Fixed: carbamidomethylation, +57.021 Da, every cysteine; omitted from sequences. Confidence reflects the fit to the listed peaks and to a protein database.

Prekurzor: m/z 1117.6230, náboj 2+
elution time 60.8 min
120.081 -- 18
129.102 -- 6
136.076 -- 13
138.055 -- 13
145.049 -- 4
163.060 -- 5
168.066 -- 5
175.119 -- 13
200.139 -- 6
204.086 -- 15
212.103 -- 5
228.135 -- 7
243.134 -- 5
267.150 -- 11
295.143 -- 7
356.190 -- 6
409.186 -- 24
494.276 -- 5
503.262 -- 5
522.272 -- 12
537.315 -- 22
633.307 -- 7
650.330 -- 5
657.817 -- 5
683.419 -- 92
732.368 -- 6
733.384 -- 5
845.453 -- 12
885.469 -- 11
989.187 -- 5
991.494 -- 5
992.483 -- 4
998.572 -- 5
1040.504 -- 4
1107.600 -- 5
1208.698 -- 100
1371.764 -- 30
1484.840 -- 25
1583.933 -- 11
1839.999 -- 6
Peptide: FFNLQVLYPLLSDPALNLR via the M+1 peak [90%]
PTMs: none | Chemical formula: C107H165N25O27 | Monoisotopic mass: 2232.2307 Da | Matched intensity: 78%
Peaks accounted for: 1208.698 = y11, 683.419 = y6, 1371.764 = y12, 1484.840 = y13, 409.186 = b3, 120.081 = imm. F, 175.119 = y1, 136.076 = imm. Y, 845.453 = b7-NH3, 522.272 = b4, 885.469 = y8, 1583.933 = y14, 267.150 = a2, 228.135 = internal NL, 295.143 = b2, 633.307 = b5-NH3, 732.368 = b6-NH3, 356.190 = internal NLQ, 200.139 = internal NL-CO, 650.330 = b5, 503.262 = internal FNLQ, 494.276 = a4, 998.572 = y9

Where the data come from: The sample was prepared from Homo sapiens. Peptides were produced with trypsin as the protease. Fragmentation method: HCD.